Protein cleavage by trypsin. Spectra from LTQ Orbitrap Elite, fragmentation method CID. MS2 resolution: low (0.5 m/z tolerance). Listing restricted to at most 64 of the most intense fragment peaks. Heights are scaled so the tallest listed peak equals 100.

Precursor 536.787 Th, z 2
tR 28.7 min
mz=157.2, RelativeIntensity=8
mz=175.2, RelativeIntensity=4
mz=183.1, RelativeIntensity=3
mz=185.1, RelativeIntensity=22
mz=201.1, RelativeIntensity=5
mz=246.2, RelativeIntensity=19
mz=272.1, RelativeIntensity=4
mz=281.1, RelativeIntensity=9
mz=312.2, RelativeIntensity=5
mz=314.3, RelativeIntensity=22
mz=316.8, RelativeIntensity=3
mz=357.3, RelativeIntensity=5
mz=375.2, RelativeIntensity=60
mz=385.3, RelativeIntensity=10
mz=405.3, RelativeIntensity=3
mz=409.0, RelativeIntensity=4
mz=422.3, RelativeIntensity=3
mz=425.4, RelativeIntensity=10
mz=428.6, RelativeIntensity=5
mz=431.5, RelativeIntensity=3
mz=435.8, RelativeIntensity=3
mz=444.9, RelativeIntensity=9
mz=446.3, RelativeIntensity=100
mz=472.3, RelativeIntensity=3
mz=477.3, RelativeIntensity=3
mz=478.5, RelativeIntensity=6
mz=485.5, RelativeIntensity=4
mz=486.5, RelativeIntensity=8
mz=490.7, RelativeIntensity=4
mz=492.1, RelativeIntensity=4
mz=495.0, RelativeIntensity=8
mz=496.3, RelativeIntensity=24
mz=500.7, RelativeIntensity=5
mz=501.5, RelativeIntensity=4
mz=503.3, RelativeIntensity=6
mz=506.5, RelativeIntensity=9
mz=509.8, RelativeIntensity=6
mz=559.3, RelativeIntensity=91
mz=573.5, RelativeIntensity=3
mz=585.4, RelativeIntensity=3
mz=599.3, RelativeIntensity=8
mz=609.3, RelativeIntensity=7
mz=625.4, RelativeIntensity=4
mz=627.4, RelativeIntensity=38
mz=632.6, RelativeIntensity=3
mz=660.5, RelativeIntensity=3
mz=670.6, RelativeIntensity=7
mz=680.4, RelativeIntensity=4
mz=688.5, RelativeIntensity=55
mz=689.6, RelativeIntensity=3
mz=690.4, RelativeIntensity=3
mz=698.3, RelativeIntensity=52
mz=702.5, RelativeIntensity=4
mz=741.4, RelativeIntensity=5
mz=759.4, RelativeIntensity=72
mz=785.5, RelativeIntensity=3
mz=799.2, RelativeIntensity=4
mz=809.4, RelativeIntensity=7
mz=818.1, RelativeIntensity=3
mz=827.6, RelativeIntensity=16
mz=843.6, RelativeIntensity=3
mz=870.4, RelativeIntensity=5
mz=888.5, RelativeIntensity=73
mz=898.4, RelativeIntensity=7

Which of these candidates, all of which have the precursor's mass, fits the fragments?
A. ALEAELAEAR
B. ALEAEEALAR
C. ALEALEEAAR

Answer: A (ALEAELAEAR). b and y ion matches: 17 for A, 13 for B and 15 for C.

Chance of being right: 99%
Matched peaks: 157.2 -> a(2), 175.2 -> y(1), 185.1 -> b(2), 246.2 -> y(2), 314.3 -> b(3), 375.2 -> y(3), 385.3 -> b(4), 444.9 -> y(8)++, 446.3 -> y(4), 496.3 -> b(5)-H2O, 559.3 -> y(5), 609.3 -> b(6)-H2O, 627.4 -> b(6), 680.4 -> b(7)-H2O, 688.5 -> y(6), 689.6 -> y(6) isotope, 698.3 -> b(7), 741.4 -> y(7)-H2O, 759.4 -> y(7), 809.4 -> b(8)-H2O, 827.6 -> b(8), 888.5 -> y(8), 898.4 -> b(9)